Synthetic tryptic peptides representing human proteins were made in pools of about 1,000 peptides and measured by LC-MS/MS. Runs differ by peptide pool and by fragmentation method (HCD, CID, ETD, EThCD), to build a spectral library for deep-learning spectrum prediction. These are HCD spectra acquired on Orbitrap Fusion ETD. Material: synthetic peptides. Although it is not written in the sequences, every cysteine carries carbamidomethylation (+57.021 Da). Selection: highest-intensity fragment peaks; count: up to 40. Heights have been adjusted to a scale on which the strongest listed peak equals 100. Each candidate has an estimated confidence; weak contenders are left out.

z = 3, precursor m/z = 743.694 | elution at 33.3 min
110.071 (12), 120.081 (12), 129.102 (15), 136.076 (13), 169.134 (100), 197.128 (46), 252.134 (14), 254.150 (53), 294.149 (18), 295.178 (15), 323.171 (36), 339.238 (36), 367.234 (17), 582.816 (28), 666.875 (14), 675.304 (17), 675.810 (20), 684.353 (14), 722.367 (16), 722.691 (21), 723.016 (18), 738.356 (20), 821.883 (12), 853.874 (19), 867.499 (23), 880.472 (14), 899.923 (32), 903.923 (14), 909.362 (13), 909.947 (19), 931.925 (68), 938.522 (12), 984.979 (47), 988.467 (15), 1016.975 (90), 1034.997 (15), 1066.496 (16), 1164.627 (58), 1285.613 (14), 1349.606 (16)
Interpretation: PVGIGVYGHPSHLESEFEM(ox)K [fairly confident]
Calculated monoisotopic mass: 2228.0572 Da
Intensity explained: 68%
Cleavages seen: 8 of 19
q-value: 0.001
Measured neutral mass: 2228.060 Da
What each peak is:
110.071 12 imm H
120.081 12 imm F
129.102 15 y1-H2O
136.076 13 imm Y
169.134 100 a2
197.128 46 b2
252.134 14 none
254.150 53 b3
294.149 18 y2
295.178 15 none
323.171 36 none
339.238 36 a4
367.234 17 b4
582.816 28 none
666.875 14 none
675.304 17 y11 2+
675.810 20 y11 2+ M+1
684.353 14 none
722.367 16 b14 2+
722.691 21 none
723.016 18 none
738.356 20 none
821.883 12 y14-CH4SO 2+
853.874 19 y14 2+
867.499 23 none
880.472 14 b9
899.923 32 y16-CH4SO 2+
903.923 14 none
909.362 13 none
909.947 19 none
931.925 68 y16 2+
938.522 12 none
984.979 47 y18-CH4SO 2+
988.467 15 y17 2+
1016.975 90 y18 2+
1034.997 15 none
1066.496 16 y19 2+
1164.627 58 none
1285.613 14 y11-CH4SO
1349.606 16 y11